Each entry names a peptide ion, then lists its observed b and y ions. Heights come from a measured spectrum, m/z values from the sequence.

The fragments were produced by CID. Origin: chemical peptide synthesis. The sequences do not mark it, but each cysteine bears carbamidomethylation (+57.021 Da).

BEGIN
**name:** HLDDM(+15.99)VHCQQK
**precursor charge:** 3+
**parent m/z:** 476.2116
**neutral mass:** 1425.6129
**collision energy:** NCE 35
#peak_mz, Rel. Int., Annotation
138.089, 1, y2 2+
147.113, 4, y1
183.592, 1, b3 2+
202.119, 1, y3 2+
241.106, 1, b4 2+
251.150, 41, b2
275.171, 3, y2
314.623, 7, b5 2+
350.663, 34, y5 2+
364.158, 1, b6 2+
366.177, 14, b3
403.230, 3, y3
432.687, 16, b7 2+
481.204, 24, b4
512.702, 10, b8 2+
531.229, 28, y8 2+
563.261, 55, y4
576.732, 33, b9 2+
588.742, 100, y9 2+
628.240, 23, b5
640.761, 63, b10 2+
645.284, 100, y10 2+
700.320, 39, y5
727.308, 23, b6
799.388, 4, y6
864.367, 4, b7
946.423, 1, y7
1024.397, 2, b8
1061.450, 1, y8
1152.456, 1, b9
1176.477, 1, y9
END

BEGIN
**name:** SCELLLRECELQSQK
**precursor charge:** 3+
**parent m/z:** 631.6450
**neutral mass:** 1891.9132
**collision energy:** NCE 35
#peak_mz, Rel. Int., Annotation
248.070, 8, b2
275.171, 1, y2
302.177, 1, y5 2+
362.203, 3, y3
377.113, 6, b3
436.737, 4, b7 2+
446.713, 1, y7 2+
490.197, 7, b4
490.262, 7, y4
501.258, 2, b8 2+
511.235, 1, y8 2+
581.273, 2, b9 2+
603.281, 12, b5
603.346, 12, y5
645.794, 18, b10 2+
645.827, 18, y10 2+
702.336, 33, b11 2+
702.369, 33, y11 2+
716.365, 3, b6
732.389, 3, y6
758.911, 38, y12 2+
766.366, 3, b12 2+
809.882, 1, b13 2+
823.433, 100, y13 2+
872.466, 1, b7
873.911, 2, b14 2+
892.419, 2, y7
903.448, 1, y14 2+
1001.508, 1, b8
1021.462, 3, y8
1161.539, 1, b9
1177.563, 1, y9
1290.582, 1, b10
1290.647, 1, y10
1403.666, 1, b11
1403.731, 1, y11
1516.815, 1, y12
END

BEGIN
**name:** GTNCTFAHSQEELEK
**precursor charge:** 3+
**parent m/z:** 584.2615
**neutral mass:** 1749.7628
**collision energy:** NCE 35
#peak_mz, Rel. Int., Annotation
195.123, 1, y3 2+
259.645, 1, y4 2+
273.119, 1, b3
276.155, 1, y2
324.166, 1, y5 2+
388.195, 1, y6 2+
389.239, 2, y3
433.150, 4, b4
445.185, 1, b8 2+
488.701, 1, b9 2+
500.241, 7, y8 2+
518.282, 3, y4
534.198, 2, b5
535.759, 9, y9 2+
552.730, 11, b10 2+
609.293, 17, y10 2+
617.251, 1, b11 2+
647.325, 4, y5
659.817, 49, y11 2+
681.266, 1, b6
739.833, 49, y12 2+
752.303, 1, b7
775.383, 3, y6
796.854, 100, y13 2+
802.836, 2, b14 2+
847.378, 1, y14 2+
862.415, 5, y7
889.362, 1, b8
999.474, 1, y8
1070.511, 1, y9
1104.453, 1, b10
1217.580, 1, y10
1233.495, 1, b11
1318.627, 1, y11
END

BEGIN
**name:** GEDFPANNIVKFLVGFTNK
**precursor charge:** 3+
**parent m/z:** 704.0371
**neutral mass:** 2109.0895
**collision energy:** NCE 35
#peak_mz, Rel. Int., Annotation
255.140, 1, y4 2+
261.156, 1, y2
302.098, 6, b3
333.184, 1, y6 2+
362.203, 1, y3
389.727, 1, y7 2+
449.167, 8, b4
463.261, 1, y8 2+
509.272, 5, y4
527.308, 2, y9 2+
546.219, 1, b5
566.293, 17, y5
576.842, 1, y10 2+
593.299, 1, b11 2+
617.257, 1, b6
633.384, 2, y11 2+
665.362, 17, y6
666.833, 7, b12 2+
690.406, 1, y12 2+
723.375, 8, b13 2+
731.299, 1, b7
747.427, 1, y13 2+
772.909, 14, b14 2+
778.446, 2, y7
782.946, 3, y14 2+
801.420, 5, b15 2+
831.472, 100, y15 2+
845.342, 1, b8
874.954, 3, b16 2+
925.478, 3, b17 2+
925.514, 3, y8
958.427, 1, b9
982.499, 2, b18 2+
1053.609, 1, y9
1057.495, 1, b10
1152.678, 1, y10
1185.590, 1, b11
1332.658, 1, b12
1445.742, 1, b13
1544.811, 1, b14
END

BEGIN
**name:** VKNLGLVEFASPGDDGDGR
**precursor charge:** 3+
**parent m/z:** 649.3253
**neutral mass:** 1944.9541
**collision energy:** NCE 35
#peak_mz, Rel. Int., Annotation
228.152, 2, b4 2+
228.171, 2, b2
232.140, 12, y2
260.112, 1, y5 2+
313.205, 1, b6 2+
342.214, 2, b3
346.136, 1, y7 2+
347.167, 1, y3
362.739, 2, b7 2+
394.662, 97, y8 2+
404.189, 7, y4
427.261, 3, b8 2+
438.178, 36, y9 2+
455.298, 2, b4
473.697, 3, y10 2+
500.795, 3, b9 2+
512.319, 6, b5
519.216, 8, y5
536.313, 7, b10 2+
547.231, 10, y11 2+
579.830, 21, b11 2+
611.752, 22, y12 2+
625.403, 20, b6
628.356, 8, b12 2+
634.243, 8, y6
656.867, 1, b13 2+
661.286, 5, y13 2+
691.264, 18, y7
714.380, 3, b14 2+
717.828, 3, y14 2+
724.472, 20, b7
746.339, 4, y15 2+
771.894, 29, b15 2+
788.317, 100, y8
800.404, 2, b16 2+
802.881, 2, y16 2+
853.514, 12, b8
857.918, 9, b17 2+
859.903, 20, y17 2+
875.349, 36, y9
886.429, 2, b18 2+
923.950, 2, y18 2+
946.386, 11, y10
1000.583, 6, b9
1071.620, 18, b10
1093.454, 4, y11
1158.652, 25, b11
1222.497, 1, y12
1255.704, 1, b12
END

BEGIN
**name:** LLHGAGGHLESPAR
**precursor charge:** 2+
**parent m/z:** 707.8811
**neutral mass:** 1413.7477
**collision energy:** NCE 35
#peak_mz, Rel. Int., Annotation
227.175, 1, b2
246.156, 1, y2
343.209, 2, y3
364.234, 8, b3
372.201, 1, b8 2+
421.256, 2, b4
430.241, 12, y4
433.728, 1, y8 2+
462.238, 1, y9 2+
492.293, 6, b5
493.264, 1, b10 2+
497.757, 1, y10 2+
526.268, 7, y11 2+
549.314, 3, b6
559.283, 6, y5
594.797, 100, y12 2+
606.336, 4, b7
651.339, 7, y13 2+
672.367, 6, y6
743.395, 4, b8
809.426, 4, y7
856.479, 4, b9
866.448, 6, y8
923.469, 17, y9
985.521, 10, b10
994.506, 9, y10
1051.528, 30, y11
1072.553, 3, b11
1169.606, 1, b12
1188.587, 2, y12
1240.643, 1, b13
1301.671, 1, y13
END

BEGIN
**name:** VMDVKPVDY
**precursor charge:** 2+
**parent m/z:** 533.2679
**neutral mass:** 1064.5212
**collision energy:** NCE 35
#peak_mz, Rel. Int., Annotation
182.081, 16, y1
231.116, 22, b2
287.157, 1, b5 2+
297.108, 9, y2
311.166, 1, y5 2+
335.683, 1, b6 2+
346.143, 14, b3
360.700, 4, y6 2+
385.217, 1, b7 2+
396.177, 2, y3
418.213, 2, y7 2+
442.731, 23, b8 2+
445.212, 10, b4
483.734, 7, y8 2+
493.229, 8, y4
573.307, 2, b5
621.324, 22, y5
670.359, 1, b6
720.393, 15, y6
769.428, 15, b7
835.420, 100, y7
884.455, 30, b8
966.460, 4, y8
END

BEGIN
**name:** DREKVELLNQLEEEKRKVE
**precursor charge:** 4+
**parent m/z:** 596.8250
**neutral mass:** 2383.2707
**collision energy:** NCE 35
#peak_mz, Rel. Int., Annotation
177.096, 1, b4 3+
201.093, 3, b3 2+
210.119, 1, b5 3+
247.129, 4, y2
253.133, 1, b6 3+
263.492, 1, y6 3+
265.140, 1, b4 2+
266.166, 1, y4 2+
272.135, 5, b2
306.507, 3, y7 3+
314.674, 13, b5 2+
328.522, 1, b8 3+
330.214, 20, y5 2+
366.536, 1, b9 3+
375.224, 5, y3
379.196, 13, b6 2+
387.215, 1, y9 3+
394.735, 16, y6 2+
401.178, 8, b3
409.223, 1, b10 3+
429.902, 2, y10 3+
435.738, 23, b7 2+
446.917, 1, b11 3+
459.256, 14, y7 2+
467.916, 5, y11 3+
489.932, 1, b12 3+
492.280, 21, b8 2+
523.777, 14, y8 2+
529.273, 33, b4
531.325, 20, y4
532.946, 2, b13 3+
543.305, 5, y13 3+
549.301, 7, b9 2+
575.960, 5, b14 3+
580.320, 48, y9 2+
586.320, 2, y14 3+
613.330, 14, b10 2+
618.658, 5, b15 3+
619.342, 5, y15 3+
628.341, 16, b5
644.349, 24, y10 2+
659.420, 14, y5
669.872, 7, b11 2+
670.692, 9, b16 3+
701.370, 100, y11 2+
705.055, 3, y17 3+
713.390, 17, b17 3+
734.394, 15, b12 2+
746.413, 15, b18 3+
757.912, 80, y12 2+
788.462, 11, y6
798.915, 6, b13 2+
814.454, 84, y13 2+
863.436, 9, b14 2+
870.468, 24, b7
878.976, 46, y14 2+
917.505, 9, y7
927.484, 1, b15 2+
928.510, 5, y15 2+
983.552, 7, b8
992.557, 1, y16 2+
1046.548, 7, y8
1069.582, 1, b17 2+
1097.595, 1, b9
1159.632, 3, y9
1225.654, 1, b10
1287.690, 1, y10
1338.738, 1, b11
1401.733, 1, y11
1467.780, 1, b12
1514.817, 1, y12
1596.823, 1, b13
END

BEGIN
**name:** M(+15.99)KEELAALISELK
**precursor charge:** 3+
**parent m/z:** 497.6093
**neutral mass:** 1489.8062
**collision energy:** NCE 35
#peak_mz, Rel. Int., Annotation
147.113, 2, y1
195.123, 1, y3 2+
203.094, 2, b3 2+
238.639, 1, y4 2+
260.197, 6, y2
267.615, 1, b4 2+
276.138, 2, b2
295.181, 8, y5 2+
324.157, 4, b5 2+
351.723, 18, y6 2+
359.676, 15, b6 2+
387.242, 16, y7 2+
389.239, 18, y3
395.194, 49, b7 2+
405.180, 3, b3
422.761, 9, y8 2+
451.736, 91, b8 2+
476.271, 74, y4
479.303, 30, y9 2+
508.278, 23, b9 2+
534.223, 3, b4
543.824, 1, y10 2+
551.794, 31, b10 2+
589.356, 100, y5
608.345, 2, y11 2+
616.316, 10, b11 2+
647.307, 10, b5
672.858, 23, b12 2+
702.440, 28, y6
718.344, 19, b6
773.477, 16, y7
789.381, 34, b7
844.514, 2, y8
902.465, 15, b8
1015.549, 1, b9
1231.624, 1, b11
END

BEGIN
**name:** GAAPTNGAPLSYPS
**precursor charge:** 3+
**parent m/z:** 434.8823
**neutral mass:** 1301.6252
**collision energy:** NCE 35
#peak_mz, Rel. Int., Annotation
129.066, 32, b2
200.103, 18, b3
203.103, 12, y2
297.156, 100, b4
366.166, 7, y3
398.203, 71, b5
453.198, 19, y4
512.246, 41, b6
566.282, 45, y5
569.268, 25, b7
640.305, 3, b8
663.335, 3, y6
734.372, 50, y7
737.358, 4, b9
791.393, 1, y8
END

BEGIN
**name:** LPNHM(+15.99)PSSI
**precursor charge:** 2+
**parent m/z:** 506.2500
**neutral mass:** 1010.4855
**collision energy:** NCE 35
#peak_mz, Rel. Int., Annotation
211.144, 3, b2
219.134, 17, y2
305.144, 2, b5 2+
306.166, 2, y3
325.187, 1, b3
344.160, 1, y6 2+
353.671, 3, b6 2+
397.187, 17, b7 2+
401.182, 1, y7 2+
403.219, 46, y4
440.703, 50, b8 2+
449.708, 100, y8 2+
462.246, 13, b4
550.254, 12, y5
609.281, 57, b5
687.313, 2, y6
706.334, 3, b6
793.366, 25, b7
801.356, 9, y7
880.398, 15, b8
898.409, 9, y8
END